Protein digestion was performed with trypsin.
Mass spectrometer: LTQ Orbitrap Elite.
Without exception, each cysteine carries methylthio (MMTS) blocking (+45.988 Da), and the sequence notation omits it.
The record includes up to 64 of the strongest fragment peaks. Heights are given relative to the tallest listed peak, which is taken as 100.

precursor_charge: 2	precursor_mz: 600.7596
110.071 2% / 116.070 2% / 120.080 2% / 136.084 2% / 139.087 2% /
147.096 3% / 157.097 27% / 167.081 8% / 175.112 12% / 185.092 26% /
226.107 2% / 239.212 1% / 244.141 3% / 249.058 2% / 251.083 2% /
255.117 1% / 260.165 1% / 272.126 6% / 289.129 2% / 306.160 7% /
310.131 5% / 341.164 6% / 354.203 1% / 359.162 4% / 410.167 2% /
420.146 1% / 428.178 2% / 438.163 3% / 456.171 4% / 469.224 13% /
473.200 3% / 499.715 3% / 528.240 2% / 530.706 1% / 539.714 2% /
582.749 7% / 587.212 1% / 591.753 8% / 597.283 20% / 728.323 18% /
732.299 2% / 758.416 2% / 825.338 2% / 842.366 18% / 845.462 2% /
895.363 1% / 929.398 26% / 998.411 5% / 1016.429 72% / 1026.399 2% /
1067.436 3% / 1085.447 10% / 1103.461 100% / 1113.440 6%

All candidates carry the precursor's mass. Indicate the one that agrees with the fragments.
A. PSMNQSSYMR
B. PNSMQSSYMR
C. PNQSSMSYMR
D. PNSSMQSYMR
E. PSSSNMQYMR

Option: E; peptide: PSSSNMQYMR. Match counts for b and y ions: 8 for A, 6 for B, 6 for C, 6 for D and 14 for E.

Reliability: 0.99
Assignments: 1103.461 -> y9 | 1016.429 -> y8 | 157.097 -> a2 | 185.092 -> b2 | 929.398 -> y7 | 597.283 -> y4 | 728.323 -> y5 | 842.366 -> y6 | 469.224 -> y3 | 1085.447 -> y9-H2O | 167.081 -> b2-H2O | 591.753 -> precursor-H2O²⁺ | 306.160 -> y2 | 272.126 -> b3 | 998.411 -> y8-H2O | 456.171 -> b5-NH3 | 499.715 -> y8-H2O²⁺ | 473.200 -> b5 | 825.338 -> y6-NH3 | 732.299 -> b7 | 1026.399 -> b9 | 587.212 -> b6-NH3 | 895.363 -> b8